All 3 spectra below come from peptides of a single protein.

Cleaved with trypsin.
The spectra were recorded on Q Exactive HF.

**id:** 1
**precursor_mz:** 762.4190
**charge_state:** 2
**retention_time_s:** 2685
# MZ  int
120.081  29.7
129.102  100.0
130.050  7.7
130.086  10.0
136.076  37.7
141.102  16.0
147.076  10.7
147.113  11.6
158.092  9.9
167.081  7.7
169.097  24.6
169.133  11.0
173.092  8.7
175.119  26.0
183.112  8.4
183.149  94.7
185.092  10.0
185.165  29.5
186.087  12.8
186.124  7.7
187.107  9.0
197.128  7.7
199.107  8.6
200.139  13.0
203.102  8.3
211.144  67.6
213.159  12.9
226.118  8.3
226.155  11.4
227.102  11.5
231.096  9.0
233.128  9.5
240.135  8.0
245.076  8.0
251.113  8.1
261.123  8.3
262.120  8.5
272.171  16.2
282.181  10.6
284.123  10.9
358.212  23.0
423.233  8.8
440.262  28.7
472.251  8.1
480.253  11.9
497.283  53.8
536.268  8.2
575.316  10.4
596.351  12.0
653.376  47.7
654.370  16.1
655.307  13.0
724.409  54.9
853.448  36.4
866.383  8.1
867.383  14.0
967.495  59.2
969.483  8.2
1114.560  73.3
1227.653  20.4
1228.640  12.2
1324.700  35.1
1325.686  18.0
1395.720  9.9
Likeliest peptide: KAPLFNEAGVGPPAR
Estimated confidence: 99%
Assignments: internal PL-28 183.149 | y11 1114.560 | internal PL 211.144 | y10 967.495 | y8 724.409 | y5 497.283 | y7 653.376 | y9 853.448 | y13 1324.700 | imm. F 120.081 | y4 440.262 | y1 175.119 | internal AP 169.097 | internal PLF 358.212 | y12 1227.653 | internal AP-28 141.102 | b2 200.139 | y6 596.351 | y5-17 480.253 | internal APL 282.181 | y1-17 158.092 | y14 1395.720 | y4-17 423.233 | internal FN 262.120 | b2-17 183.112 | internal PLFN 472.251

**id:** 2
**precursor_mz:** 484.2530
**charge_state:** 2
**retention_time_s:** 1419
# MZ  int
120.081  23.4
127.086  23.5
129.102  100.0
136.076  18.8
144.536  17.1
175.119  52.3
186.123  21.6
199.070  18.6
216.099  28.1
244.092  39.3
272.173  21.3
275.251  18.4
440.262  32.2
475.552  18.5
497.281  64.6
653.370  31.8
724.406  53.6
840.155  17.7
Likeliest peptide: NEAGVGPPAR
Estimated confidence: 99%
Assignments: y5 497.281 | y8 724.406 | y1 175.119 | b2 244.092 | y4 440.262 | y7 653.370 | a2 216.099

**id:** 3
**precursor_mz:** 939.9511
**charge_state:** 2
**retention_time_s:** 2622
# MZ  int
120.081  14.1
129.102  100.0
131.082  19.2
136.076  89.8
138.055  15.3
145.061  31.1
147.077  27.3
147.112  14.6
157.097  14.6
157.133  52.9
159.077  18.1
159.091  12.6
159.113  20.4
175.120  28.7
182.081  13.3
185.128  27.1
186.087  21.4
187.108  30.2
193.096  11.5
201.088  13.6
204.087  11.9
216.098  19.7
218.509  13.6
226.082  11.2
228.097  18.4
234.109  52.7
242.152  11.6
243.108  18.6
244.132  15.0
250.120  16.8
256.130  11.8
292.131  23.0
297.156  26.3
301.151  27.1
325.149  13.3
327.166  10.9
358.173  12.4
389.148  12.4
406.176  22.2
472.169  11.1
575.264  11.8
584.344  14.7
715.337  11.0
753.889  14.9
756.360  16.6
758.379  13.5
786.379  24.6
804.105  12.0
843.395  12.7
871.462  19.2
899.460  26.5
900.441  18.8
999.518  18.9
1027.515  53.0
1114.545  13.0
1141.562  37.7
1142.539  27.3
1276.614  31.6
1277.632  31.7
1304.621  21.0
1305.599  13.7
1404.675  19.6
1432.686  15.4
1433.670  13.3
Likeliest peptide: AIGDARDSLQNYQGGVSGA
Estimated confidence: 99%
Assignments: imm. Y 136.076 | b10 1027.515 | a2 157.133 | y3 234.109 | b11 1141.562 | y2 147.077 | internal GGVS 301.151 | b2 185.128 | b9 899.460 | b8 786.379 | internal QNY 406.176 | b12 1304.621 | y3-18 216.098 | a9 871.462 | a10 999.518 | internal QGG 243.108 | b13 1432.686 | internal GVS 244.132 | a8 758.379 | y14-18 1433.670 | b3 242.152

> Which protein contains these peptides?
Hydrophobic surface binding protein A (NFIA_004090, A1DK14, Neosartorya fischeri).

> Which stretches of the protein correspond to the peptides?
AIGDARDSLQNYQGGVSGA (36-54), KAPLFNEAGVGPPAR (110-124), NEAGVGPPAR (115-124).

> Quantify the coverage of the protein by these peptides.
20%, that is 34 of 172 residues.